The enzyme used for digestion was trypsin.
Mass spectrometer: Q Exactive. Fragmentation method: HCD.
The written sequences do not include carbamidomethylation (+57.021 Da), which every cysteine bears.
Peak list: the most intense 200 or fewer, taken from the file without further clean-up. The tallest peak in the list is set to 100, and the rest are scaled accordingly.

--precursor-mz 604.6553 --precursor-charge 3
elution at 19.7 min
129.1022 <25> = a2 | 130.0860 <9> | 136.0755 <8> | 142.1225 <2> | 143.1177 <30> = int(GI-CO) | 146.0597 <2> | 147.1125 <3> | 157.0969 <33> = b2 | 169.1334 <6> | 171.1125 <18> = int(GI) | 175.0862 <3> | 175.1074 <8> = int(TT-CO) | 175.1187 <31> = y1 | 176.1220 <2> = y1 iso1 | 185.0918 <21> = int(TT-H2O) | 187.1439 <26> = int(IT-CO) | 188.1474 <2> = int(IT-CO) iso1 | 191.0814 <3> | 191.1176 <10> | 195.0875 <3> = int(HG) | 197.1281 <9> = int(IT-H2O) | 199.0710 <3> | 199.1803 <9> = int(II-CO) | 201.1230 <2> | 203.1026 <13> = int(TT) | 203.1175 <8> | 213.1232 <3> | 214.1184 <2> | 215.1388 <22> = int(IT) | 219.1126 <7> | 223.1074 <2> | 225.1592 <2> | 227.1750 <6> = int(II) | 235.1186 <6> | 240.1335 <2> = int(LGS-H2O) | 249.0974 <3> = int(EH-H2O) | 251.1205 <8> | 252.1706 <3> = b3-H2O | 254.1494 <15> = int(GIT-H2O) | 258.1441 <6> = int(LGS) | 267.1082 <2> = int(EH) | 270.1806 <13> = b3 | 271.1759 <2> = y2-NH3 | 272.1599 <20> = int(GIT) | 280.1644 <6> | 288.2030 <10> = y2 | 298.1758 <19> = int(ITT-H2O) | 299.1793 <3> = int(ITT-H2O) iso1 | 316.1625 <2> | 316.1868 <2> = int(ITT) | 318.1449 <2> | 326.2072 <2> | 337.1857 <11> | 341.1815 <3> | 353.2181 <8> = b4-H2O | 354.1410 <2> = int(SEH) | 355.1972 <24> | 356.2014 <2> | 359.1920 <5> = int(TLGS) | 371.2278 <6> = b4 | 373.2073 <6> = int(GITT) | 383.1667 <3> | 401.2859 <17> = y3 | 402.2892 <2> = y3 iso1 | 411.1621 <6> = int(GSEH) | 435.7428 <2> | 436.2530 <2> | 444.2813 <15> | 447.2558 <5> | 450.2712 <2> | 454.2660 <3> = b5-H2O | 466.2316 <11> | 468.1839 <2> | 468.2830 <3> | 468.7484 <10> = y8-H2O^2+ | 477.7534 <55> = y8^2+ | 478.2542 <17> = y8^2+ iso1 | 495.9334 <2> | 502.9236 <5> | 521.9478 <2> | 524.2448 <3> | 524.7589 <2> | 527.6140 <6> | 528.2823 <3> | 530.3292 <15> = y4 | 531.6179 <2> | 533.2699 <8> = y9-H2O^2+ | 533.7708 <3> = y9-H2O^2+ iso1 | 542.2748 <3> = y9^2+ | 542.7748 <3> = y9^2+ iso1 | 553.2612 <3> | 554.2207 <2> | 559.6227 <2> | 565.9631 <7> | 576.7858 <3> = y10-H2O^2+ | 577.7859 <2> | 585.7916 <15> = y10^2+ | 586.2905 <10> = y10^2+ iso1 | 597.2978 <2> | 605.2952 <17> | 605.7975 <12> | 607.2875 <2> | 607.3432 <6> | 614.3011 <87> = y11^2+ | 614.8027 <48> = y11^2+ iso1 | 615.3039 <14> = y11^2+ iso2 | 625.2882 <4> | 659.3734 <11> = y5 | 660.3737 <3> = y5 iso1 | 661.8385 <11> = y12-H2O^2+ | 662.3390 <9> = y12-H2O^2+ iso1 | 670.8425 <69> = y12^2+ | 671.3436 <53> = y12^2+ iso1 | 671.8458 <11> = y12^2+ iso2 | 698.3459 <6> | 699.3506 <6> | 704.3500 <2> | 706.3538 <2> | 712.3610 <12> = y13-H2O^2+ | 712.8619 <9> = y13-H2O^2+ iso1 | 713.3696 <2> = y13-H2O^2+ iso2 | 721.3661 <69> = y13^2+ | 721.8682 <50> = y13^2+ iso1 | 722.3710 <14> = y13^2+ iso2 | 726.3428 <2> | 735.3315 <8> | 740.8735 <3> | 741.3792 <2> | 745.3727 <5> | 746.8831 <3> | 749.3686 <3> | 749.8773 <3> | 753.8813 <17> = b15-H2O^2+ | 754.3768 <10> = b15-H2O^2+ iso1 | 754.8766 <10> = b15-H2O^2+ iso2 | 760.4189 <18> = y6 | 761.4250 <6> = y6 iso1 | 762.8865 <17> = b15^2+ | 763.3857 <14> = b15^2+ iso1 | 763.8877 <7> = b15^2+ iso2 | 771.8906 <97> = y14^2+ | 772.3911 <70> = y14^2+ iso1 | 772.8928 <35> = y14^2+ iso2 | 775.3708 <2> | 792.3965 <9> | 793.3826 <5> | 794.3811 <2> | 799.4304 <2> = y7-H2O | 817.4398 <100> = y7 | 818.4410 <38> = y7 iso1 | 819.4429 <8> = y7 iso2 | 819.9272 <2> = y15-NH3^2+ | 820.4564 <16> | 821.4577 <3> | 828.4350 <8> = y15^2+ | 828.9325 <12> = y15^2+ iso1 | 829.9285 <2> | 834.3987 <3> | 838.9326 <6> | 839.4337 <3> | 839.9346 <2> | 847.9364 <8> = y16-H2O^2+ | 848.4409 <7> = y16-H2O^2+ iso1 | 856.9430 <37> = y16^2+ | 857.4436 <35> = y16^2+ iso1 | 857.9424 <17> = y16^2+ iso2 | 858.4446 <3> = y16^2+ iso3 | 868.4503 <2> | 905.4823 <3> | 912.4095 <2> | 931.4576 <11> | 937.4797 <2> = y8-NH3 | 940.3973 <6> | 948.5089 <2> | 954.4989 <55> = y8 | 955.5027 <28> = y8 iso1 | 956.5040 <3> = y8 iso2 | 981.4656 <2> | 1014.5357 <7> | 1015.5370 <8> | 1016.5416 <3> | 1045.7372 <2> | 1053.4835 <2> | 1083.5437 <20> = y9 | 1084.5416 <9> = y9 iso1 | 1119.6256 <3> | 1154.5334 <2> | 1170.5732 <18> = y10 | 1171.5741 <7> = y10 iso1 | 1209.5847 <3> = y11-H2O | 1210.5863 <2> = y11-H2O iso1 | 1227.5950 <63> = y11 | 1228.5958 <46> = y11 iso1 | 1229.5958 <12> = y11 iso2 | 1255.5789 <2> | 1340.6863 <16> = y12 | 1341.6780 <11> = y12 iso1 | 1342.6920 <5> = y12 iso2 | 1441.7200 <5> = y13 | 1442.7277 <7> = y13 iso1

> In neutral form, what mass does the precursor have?
1810.944 Da, calculated as (m/z − 1.00728) × 3.

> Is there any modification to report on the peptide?
Modifications to report: none.

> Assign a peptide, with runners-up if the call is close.
VGITTLGSEHGTEEIIR
Chance of being right: 0.99